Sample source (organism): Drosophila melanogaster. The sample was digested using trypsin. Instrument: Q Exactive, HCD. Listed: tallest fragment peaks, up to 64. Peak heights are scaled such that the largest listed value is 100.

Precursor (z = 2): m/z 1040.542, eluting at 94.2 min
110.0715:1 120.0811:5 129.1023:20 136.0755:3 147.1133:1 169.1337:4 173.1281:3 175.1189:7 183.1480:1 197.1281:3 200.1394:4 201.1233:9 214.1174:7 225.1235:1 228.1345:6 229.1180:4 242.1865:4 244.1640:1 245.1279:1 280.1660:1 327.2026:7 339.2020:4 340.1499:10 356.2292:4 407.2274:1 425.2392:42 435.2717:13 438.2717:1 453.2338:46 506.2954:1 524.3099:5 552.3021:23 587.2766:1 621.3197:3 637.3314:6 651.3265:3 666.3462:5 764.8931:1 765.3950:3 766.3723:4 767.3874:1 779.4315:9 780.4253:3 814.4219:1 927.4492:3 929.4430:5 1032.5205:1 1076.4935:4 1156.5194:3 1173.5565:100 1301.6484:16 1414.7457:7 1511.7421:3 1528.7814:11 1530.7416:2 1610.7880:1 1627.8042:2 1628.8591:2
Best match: [-17.0265]-QLDIVNLKPFYESDLFR
Reliability: 0.99
PTMs: cyclisation to pyroglutamate on the N-terminus | Matched intensity: 87% | Backbone bonds with an ion: 13 of 16 | Taxon: Drosophila melanogaster | Residues the ladder does not order: Q1-L2, S13-D14, L15-F16
Fragment ions:
110.0715 1 ?
120.0811 5 immonium F
129.1023 20 ?
136.0755 3 immonium Y
147.1133 1 ?
169.1337 4 ?
173.1281 3 ?
175.1189 7 y_1
183.1480 1 ?
197.1281 3 a_2
200.1394 4 NL-CO internal
201.1233 9 LD-CO internal
214.1174 7 VN internal
225.1235 1 b_2
228.1345 6 NL internal
229.1180 4 LD internal
242.1865 4 LK internal
244.1640 1 ?
245.1279 1 PF internal
280.1660 1 ?
327.2026 7 IVN internal
339.2020 4 ?
340.1499 10 b_3
356.2292 4 NLK internal
407.2274 1 ?
425.2392 42 a_4
435.2717 13 y_3
438.2717 1 ?
453.2338 46 b_4
506.2954 1 ?
524.3099 5 a_5
552.3021 23 b_5
587.2766 1 y_9++
621.3197 3 ?
637.3314 6 y_5
651.3265 3 y_10++
666.3462 5 b_6
764.8931 1 y_12++
765.3950 3 ?
766.3723 4 y_6
767.3874 1 ?
779.4315 9 b_7
780.4253 3 ?
814.4219 1 y_13++
927.4492 3 ?
929.4430 5 y_7
1032.5205 1 ?
1076.4935 4 y_8
1156.5194 3 y_9-NH3
1173.5565 100 y_9
1301.6484 16 y_10
1414.7457 7 y_11
1511.7421 3 y_12-NH3
1528.7814 11 y_12
1530.7416 2 ?
1610.7880 1 ?
1627.8042 2 b_14-H2O
1628.8591 2 ?